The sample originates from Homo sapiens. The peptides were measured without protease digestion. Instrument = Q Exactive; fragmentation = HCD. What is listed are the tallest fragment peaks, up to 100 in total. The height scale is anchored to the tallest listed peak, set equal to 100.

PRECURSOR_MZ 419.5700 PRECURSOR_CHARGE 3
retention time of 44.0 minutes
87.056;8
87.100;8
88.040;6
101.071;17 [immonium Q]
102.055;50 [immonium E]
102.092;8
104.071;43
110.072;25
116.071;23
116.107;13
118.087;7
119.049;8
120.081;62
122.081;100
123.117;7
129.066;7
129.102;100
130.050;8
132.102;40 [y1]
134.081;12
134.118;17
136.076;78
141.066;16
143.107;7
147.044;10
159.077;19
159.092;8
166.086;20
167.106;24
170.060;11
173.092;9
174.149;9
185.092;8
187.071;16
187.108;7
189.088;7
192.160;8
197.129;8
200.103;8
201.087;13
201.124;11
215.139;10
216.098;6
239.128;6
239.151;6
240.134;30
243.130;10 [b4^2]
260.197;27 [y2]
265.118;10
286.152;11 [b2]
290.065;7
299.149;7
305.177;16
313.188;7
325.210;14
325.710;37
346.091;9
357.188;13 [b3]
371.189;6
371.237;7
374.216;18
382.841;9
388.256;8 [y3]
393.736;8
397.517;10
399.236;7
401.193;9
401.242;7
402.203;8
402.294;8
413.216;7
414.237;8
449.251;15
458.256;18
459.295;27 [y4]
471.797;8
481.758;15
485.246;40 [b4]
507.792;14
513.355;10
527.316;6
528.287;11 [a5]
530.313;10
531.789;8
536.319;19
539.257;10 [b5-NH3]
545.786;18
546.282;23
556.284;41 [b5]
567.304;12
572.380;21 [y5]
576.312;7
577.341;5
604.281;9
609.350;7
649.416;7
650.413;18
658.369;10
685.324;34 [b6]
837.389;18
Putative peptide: REAQAELAQKL - 0.99
Molecular formula: C53H93N17O18
Calculated monoisotopic mass: 1255.6884 Da
Explained intensity: 22%
Bonds covered: 9 of 10
Protein: NEDD4-binding protein 3 (N4BP3, O15049)
Protein's organism: Homo sapiens
Order taken from the database: R1-E2